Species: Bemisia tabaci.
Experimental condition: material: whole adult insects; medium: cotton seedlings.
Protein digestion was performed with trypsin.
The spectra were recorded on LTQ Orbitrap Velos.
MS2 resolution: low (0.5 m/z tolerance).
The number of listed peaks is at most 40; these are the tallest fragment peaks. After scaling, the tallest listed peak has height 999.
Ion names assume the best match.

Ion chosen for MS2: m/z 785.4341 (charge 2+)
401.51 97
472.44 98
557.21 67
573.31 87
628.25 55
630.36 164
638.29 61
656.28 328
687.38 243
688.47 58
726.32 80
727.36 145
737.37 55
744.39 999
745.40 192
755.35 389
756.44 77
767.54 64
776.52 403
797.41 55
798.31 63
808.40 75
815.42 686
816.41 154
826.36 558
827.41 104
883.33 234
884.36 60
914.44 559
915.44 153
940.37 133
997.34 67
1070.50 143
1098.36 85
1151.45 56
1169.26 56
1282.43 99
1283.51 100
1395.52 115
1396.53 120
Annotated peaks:
y4	472.44
y5	573.31
y6	630.36
y7	687.38
y8	744.39
y9	815.42
y10	914.44
y12	1070.50
b6	557.21
b7	656.28
b8	755.35
b9	826.36
b10	883.33
b11	940.37
b12	997.34
b13	1098.36
y8-H2O	726.32
y9-H2O	797.41
b7-H2O	638.29
b8-H2O	737.37
b9-H2O	808.40
b14-H2O	1151.45
a7	628.25
y8-NH3 or a8	727.36
p-H2O++	776.52
y7 isotope	688.47
y8 isotope	745.40
b8 isotope	756.44
y9 isotope	816.41
b9 isotope	827.41
b10 isotope	884.36
y10 isotope	915.44
Sequence: AAVEEGVVAGGGTALIR (prob. 0.99)
Theoretical neutral mass: 1568.8522 Da; Mass error: +0.9 ppm; Bonds covered: 9 of 16; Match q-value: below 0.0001; Observed mass: 1568.854 Da; Stretches of unproven order: A1-E5, A14-R17